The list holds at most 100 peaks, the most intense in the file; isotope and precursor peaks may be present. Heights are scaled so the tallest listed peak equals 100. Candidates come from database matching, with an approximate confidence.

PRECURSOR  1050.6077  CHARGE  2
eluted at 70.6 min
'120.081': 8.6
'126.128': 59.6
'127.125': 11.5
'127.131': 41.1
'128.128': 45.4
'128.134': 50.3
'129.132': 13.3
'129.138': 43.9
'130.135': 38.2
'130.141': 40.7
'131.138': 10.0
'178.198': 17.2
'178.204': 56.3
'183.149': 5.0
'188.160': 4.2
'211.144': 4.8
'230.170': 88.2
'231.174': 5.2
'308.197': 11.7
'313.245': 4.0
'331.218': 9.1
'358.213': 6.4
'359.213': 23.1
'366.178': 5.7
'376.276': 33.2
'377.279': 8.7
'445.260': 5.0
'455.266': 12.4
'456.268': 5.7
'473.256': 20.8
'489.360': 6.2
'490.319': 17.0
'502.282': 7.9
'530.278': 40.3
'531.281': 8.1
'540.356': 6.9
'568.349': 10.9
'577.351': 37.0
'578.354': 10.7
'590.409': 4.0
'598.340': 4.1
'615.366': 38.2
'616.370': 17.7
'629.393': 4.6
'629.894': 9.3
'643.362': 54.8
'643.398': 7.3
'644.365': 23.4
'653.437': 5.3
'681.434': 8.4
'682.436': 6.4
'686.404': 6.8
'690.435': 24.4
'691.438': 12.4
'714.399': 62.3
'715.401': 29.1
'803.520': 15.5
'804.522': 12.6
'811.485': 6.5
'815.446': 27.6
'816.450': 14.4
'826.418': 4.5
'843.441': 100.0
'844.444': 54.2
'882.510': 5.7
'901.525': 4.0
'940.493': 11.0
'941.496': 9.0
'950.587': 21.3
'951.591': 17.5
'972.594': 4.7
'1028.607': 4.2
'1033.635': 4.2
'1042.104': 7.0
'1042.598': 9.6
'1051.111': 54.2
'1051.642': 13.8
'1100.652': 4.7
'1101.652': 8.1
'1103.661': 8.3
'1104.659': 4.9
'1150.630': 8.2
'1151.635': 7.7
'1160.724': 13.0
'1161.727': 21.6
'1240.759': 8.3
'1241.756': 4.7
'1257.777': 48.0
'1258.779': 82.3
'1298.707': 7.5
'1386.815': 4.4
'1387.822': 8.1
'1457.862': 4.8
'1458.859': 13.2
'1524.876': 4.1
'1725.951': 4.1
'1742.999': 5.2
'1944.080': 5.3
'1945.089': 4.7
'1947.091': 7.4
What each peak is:
m/z 120.081: imm(F)
m/z 126.128: reporter
m/z 127.125: reporter
m/z 127.131: reporter
m/z 128.128: reporter
m/z 128.134: reporter
m/z 129.132: reporter
m/z 129.138: reporter
m/z 130.135: reporter
m/z 130.141: reporter
m/z 131.138: reporter
m/z 183.149: int(PI-28)
m/z 211.144: int(PI)
m/z 230.170: intact tag
m/z 231.174: intact tag 13C
m/z 308.197: int(PPI)
m/z 331.218: a1
m/z 358.213: int(PIF)
m/z 359.213: b1
m/z 376.276: y1
m/z 377.279: y1 13C
m/z 445.260: a2
m/z 455.266: int(PPIF)
m/z 456.268: int(PPIF) 13C
m/z 473.256: b2
m/z 490.319: y2
m/z 502.282: a3
m/z 530.278: b3
m/z 531.281: b3 13C
m/z 568.349: int(PPIFL)
m/z 577.351: y3
m/z 578.354: y3 13C
m/z 615.366: a4
m/z 616.370: a4 13C
m/z 629.393: y9(2+)
m/z 643.362: b4
m/z 644.365: b4 13C
m/z 681.434: int(PPIFLL)
m/z 682.436: int(PPIFLL) 13C
m/z 686.404: a5
m/z 690.435: y4
m/z 691.438: y4 13C
m/z 714.399: b5
m/z 715.401: b5 13C
m/z 803.520: y5
m/z 804.522: y5 13C
m/z 815.446: a6
m/z 816.450: a6 13C
m/z 826.418: b6-17
m/z 843.441: b6
m/z 844.444: b6 13C
m/z 940.493: b7
m/z 941.496: b7 13C
m/z 950.587: y6
m/z 951.591: y6 13C
m/z 1042.104: precursor-17(2+)
m/z 1042.598: precursor-17(2+) 13C
m/z 1150.630: b9
m/z 1151.635: b9 13C
m/z 1160.724: y8
m/z 1240.759: y9-17
m/z 1241.756: y9-17 13C
m/z 1257.777: y9
m/z 1386.815: y10
m/z 1457.862: y11
Putative peptide: [+229.1629]-ENGIAEPPIFLLSNK[+229.1629] [0.65]; or [+229.1629]-ENGIAEPPIFLISNK[+229.1629] [0.30]

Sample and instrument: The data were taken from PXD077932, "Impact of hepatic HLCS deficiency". Sample species: Mus musculus. Experimental condition: run type: fraction series; material: liver; genotype: Hlcs floxed; time: 24 h fasted; tmt mix: eGFP-injected control and iCre-injected Hlcs liver knockout; fraction: 8. Protein cleavage by trypsin. MS2 spectra: HCD, acquired on Orbitrap Fusion Lumos.